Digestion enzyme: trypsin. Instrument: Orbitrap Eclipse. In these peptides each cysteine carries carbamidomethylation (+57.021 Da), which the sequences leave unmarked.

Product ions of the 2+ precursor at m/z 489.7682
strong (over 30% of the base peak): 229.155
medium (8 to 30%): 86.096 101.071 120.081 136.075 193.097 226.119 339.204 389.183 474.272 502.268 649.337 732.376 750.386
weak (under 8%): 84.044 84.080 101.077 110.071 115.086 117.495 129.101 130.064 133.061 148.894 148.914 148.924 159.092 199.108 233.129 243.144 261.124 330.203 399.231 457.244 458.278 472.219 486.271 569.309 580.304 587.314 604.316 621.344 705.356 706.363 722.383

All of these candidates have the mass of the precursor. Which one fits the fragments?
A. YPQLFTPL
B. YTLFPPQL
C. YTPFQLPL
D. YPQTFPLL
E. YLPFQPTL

Answer: A (YPQLFTPL). b and y ions matched to peaks: 7 for A, 0 for B, 2 for C, 2 for D and 2 for E.

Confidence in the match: firm
Matched peaks: 229.155: y2 | 330.203: y3 | 261.124: b2 | 389.183: b3 | 502.268: b4 | 649.337: b5 | 750.386: b6 | 732.376: b6-H2O | 233.129: a2 | 474.272: a4 | 621.344: a5 | 199.108: internal TP | 226.119: internal PQ | 339.204: internal PQL | 486.271: internal PQLF | 84.044: Q-NH3 immonium | 86.096: L/I immonium | 101.071: Q immonium | 120.081: F immonium | 136.075: Y immonium